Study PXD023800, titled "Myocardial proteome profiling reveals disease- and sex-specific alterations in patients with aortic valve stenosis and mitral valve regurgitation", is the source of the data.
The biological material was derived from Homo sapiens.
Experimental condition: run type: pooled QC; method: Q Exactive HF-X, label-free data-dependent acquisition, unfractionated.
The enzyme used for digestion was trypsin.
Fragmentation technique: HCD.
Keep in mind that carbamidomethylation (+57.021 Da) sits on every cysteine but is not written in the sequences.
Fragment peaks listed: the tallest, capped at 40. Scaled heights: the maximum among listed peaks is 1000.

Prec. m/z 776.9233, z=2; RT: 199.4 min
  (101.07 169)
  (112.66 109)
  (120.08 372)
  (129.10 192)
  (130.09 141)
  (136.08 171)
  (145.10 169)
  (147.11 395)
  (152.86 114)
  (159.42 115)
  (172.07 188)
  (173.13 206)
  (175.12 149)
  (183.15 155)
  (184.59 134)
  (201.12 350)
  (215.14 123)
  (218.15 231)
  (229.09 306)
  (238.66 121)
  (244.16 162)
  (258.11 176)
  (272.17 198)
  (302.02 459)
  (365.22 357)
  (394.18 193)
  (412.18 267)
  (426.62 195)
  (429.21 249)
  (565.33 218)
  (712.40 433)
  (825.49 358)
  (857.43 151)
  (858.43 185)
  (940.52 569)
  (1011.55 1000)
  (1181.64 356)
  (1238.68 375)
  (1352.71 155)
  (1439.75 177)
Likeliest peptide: ISNGGLADIFTVFAK (0.99)
Modifications: none
Elemental formula: C72H113N17O21
Calculated mass: 1551.8297 Da
Intensity explained: 68%
Bond coverage: 13 of 14
Organism: Homo sapiens
Observed mass: 1551.832 Da
Peptide ends: one end was not made by the enzyme
Annotated peaks:
- 120.08: imm. F
- 129.10: y1-H2O
- 130.09: y1-NH3
- 147.11: y1
- 172.07: int. NG
- 173.13: a2
- 201.12: b2
- 218.15: y2
- 229.09: int. NGG
- 365.22: y3
- 412.18: b5-NH3
- 429.21: b5
- 565.33: y5
- 712.40: y6
- 825.49: y7
- 940.52: y8
- 1011.55: y9
- 1181.64: y11
- 1238.68: y12
- 1352.71: y13
- 1439.75: y14